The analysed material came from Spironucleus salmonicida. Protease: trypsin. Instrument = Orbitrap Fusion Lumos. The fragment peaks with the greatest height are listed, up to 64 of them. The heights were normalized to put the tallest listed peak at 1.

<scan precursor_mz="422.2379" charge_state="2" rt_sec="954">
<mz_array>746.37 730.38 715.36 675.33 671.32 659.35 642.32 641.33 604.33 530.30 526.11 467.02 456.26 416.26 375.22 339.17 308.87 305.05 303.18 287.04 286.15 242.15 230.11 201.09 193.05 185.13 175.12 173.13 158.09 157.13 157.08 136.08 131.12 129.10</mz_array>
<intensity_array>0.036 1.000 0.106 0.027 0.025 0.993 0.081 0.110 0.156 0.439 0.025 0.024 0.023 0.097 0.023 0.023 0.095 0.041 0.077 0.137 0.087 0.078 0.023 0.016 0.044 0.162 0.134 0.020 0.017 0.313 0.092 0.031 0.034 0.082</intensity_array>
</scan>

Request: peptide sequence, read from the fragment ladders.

The precursor at m/z 422.2379, charge 2+, has a neutral mass of 842.461 Da.

In the y series, reading runs from the C-terminus and begins at water plus a proton (19.018):
y1 175.12: +156.10 = R
y2 303.18: +128.06 = Q
y3 416.26: +113.08 = L/I
y4 530.30: +114.04 = N
y5 659.35: +129.05 = E
y6 730.38: +71.03 = A
Subtracting the last y ion from MH+: 113.09 = L/I

Match: LAENLQR, calculated mass 842.461 Da. The masses do not tell L from I, so that choice is not read from the ladders.

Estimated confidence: very strong
Fragment ions:
* 157.13 = a2
* 158.09 = y1-NH3
* 175.12 = y1
* 185.13 = b2
* 201.09 = int. AE
* 242.15 = int. LQ
* 286.15 = y2-NH3
* 303.18 = y2
* 416.26 = y3
* 530.30 = y4
* 641.33 = y5-H2O
* 642.32 = y5-NH3
* 659.35 = y5
* 730.38 = y6